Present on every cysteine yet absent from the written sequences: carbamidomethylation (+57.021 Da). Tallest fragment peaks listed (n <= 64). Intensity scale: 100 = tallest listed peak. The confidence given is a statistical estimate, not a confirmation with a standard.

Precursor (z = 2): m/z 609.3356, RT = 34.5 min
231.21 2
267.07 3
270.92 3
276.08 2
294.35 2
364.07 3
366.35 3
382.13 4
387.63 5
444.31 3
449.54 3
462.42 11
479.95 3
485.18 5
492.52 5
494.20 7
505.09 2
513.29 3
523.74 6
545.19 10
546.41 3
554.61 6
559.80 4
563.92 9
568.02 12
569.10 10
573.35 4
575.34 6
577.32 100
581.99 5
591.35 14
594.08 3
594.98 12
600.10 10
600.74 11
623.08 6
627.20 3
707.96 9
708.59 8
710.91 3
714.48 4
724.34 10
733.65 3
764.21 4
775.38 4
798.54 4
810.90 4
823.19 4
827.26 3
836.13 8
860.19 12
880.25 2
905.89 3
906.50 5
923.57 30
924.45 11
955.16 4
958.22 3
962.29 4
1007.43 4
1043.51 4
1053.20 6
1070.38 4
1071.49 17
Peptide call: M[Oxidation]FSKLTSLFK, 99%
Modifications: oxidation on M1
Formula: C57H92N12O15S
Calculated monoisotopic mass: 1216.6526 Da
Bond coverage: 5 of 9
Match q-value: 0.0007
Order taken from the database: M1-F2, L5-T6, S7-F9
Fragment annotation:
267.07 → a2
276.08 → y2-H2O
364.07 → b3-H2O
382.13 → b3
462.42 → y8^2+
494.20 → y4
577.32 → y5-H2O
600.10 → p-H2O^2+
708.59 → y6
724.34 → b6
923.57 → y8
1071.49 → b9

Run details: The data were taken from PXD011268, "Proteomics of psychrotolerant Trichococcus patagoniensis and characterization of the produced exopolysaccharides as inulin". Origin (species): Trichococcus patagoniensis. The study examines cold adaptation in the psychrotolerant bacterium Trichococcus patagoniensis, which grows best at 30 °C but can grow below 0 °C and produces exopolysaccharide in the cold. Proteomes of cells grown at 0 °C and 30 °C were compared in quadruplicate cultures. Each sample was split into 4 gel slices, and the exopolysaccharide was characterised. Conditions of this sample: strain: DSM 18806T; material: cells; treatment: growth at 0 °C; extract: French press lysate, in-gel tryptic digest; fraction: gel slice d. Digestion protease: trypsin. Setup: LTQ Orbitrap, CID. Low-resolution MS/MS; allow 0.5 m/z on fragment masses.